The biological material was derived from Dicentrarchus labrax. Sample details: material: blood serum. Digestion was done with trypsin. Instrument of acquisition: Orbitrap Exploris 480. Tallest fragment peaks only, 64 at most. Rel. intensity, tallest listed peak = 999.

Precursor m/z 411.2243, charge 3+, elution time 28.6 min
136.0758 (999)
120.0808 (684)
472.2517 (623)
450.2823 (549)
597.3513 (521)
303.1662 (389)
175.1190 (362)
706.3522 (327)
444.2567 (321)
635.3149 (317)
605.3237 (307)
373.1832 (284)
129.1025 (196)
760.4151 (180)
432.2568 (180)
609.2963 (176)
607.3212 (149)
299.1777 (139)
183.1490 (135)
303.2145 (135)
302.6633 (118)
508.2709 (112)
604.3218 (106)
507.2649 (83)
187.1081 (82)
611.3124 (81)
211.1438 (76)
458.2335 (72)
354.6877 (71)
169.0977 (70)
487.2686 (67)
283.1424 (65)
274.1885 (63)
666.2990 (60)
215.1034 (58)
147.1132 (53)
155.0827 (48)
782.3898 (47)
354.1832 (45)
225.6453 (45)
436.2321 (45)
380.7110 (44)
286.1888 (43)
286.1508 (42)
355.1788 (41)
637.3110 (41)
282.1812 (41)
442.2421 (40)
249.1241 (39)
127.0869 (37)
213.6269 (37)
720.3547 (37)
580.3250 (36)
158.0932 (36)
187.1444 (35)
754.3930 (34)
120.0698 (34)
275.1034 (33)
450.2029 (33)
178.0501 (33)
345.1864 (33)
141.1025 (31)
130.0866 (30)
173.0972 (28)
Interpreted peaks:
175.1190 → y1
303.2145 → y2
450.2823 → y3
225.6453 → y3++
597.3513 → y4
299.1777 → y4++
760.4151 → y5
380.7110 → y5++
286.1508 → b2
373.1832 → b3
472.2517 → b4
635.3149 → b5
782.3898 → b6
158.0932 → y1-NH3
286.1888 → y2-NH3
580.3250 → y4-NH3
345.1864 → a3
444.2567 → a4
607.3212 → a5
754.3930 → a6
169.0977 → int(SV-H2O)
187.1081 → int(SV)
120.0808 → F immonium
136.0758 → Y immonium
Sequences that fit:
#1 RESVYFFKR (prob. 99%)
PTMs: none; Elemental formula: C58H86N16O14; Calculated mass: 1230.6509 Da; Precursor mass error: +0.1 ppm; Matched intensity: 62%; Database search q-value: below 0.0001; Protein match: Proteoglycan 4b (prg4b, A0A8C4IS11); Observed mass: 1230.651 Da; Residues whose order the peaks leave open: R1-E2